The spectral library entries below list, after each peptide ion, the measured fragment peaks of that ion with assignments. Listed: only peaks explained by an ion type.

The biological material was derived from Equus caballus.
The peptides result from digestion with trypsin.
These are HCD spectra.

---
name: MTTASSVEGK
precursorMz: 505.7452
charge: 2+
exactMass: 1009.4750
mass_to_charge: [145.097,147.113,173.092,186.125,187.108,204.134,205.100,215.085,233.096,315.167,316.133,333.177,373.175,432.246,519.282,606.310,677.348,778.393,879.440]
i: [11,61,23,14,31,100,81,47,29,66,34,79,13,28,41,95,63,90,45]
label: ["internal TA-CO","y1","internal TA","y2-H2O","y2-NH3","y2","a2","b2-H2O","b2","y3-H2O","b3-H2O","y3","internal SVEG","y4","y5","y6","y7","y8","y9"]
Assignment confidence: 0.99